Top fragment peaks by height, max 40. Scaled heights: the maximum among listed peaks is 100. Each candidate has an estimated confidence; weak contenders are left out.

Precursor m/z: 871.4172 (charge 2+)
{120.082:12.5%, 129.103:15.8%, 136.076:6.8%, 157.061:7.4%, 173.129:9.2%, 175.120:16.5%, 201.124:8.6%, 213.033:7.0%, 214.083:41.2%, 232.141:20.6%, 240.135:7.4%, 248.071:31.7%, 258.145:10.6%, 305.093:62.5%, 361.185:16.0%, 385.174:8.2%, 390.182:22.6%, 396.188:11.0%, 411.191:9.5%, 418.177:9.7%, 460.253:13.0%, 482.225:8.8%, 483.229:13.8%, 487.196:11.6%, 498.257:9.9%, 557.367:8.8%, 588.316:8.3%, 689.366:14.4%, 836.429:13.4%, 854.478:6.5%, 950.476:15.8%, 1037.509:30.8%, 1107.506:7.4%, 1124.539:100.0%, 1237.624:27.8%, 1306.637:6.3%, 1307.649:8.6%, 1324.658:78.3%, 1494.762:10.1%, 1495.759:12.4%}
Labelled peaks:
imm. F 120.082
internal IS-CO 173.129
y1 175.120
internal IS 201.124
y2 232.141
internal GIS-H2O 240.135
b2 248.071
internal GIS 258.145
b3 305.093
y3 361.185
a4 390.182
b4 418.177
y4 460.253
b5-H2O 487.196
y5 588.316
y6 689.366
y7 836.429
y8 950.476
y9 1037.509
y10-NH3 1107.506
y10 1124.539
y11 1237.624
y12-H2O 1306.637
y12-H2O isotope 1307.649
y12 1324.658
y14 1494.762
y14 isotope 1495.759
Matches:
#1 SC(cam)GISISSNFTQVEGR | 0.99
Elemental formula: C71H116N22O27S | Precursor mass error: +5.6 ppm | Matched intensity: 79% | Cleavages seen: 14 of 15 | Precursor neutral mass: 1740.820 Da

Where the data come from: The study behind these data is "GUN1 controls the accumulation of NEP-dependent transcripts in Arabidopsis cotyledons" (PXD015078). Sample species: Arabidopsis thaliana. Sample conditions: strain: Col-0; genotype: wild type; material: seedlings (cotyledons); treatment: none (no lincomycin); time: 6 days after sowing; extract: soluble protein fraction. The proteins underwent trypsin digestion. Analysis was carried out on Q Exactive.